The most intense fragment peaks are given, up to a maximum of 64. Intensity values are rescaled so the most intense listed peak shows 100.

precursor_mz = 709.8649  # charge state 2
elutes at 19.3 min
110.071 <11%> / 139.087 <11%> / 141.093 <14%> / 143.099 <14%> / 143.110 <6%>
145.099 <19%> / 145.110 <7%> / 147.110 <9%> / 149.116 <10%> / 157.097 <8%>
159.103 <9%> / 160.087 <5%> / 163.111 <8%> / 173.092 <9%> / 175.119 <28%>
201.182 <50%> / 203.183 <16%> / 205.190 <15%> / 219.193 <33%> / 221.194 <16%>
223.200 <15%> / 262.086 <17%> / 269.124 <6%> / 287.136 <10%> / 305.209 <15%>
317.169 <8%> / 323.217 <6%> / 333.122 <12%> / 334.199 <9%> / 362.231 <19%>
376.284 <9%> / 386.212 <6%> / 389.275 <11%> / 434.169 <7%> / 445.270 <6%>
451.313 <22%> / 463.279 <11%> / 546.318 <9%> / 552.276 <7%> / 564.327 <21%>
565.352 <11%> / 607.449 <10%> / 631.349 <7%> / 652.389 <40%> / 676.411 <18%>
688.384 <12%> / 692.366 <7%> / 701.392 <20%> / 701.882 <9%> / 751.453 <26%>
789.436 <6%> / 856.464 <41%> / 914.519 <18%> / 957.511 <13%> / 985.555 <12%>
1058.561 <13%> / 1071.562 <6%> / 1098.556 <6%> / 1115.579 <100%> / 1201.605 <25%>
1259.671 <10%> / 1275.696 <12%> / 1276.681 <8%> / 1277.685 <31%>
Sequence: TANM[+15.9949]AYVSNK[+304.2054]
How sure: almost certain
Mods: oxidation on M4 and an iTRAQ 8-plex tag on K10
Theoretical neutral mass: 1417.7178 Da
Mass error: -1.8 ppm
Matched intensity: 31%
Measured neutral mass: 1417.715 Da
Order taken from the database: T1-A2
Matched peaks: a2 = 145.099 | b2 = 173.092 | b3-H2O = 269.124 | b3 = 287.136 | tag ion = 305.209 | internal ANM[+15.9949] = 333.122 | b4 = 434.169 | y1 = 451.313 | y2 = 565.352 | y3 = 652.389 | y4 = 751.453 | y5 = 914.519 | y6 = 985.555 | y7-NH3 = 1115.579

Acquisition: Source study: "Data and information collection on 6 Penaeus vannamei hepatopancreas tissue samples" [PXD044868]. Taxonomy: Penaeus vannamei. Recorded for this sample: material: hepatopancreas; treatment: white spot syndrome virus infection; time: 12 h post infection. enzyme=trypsin. Spectrometer: Q Exactive HF.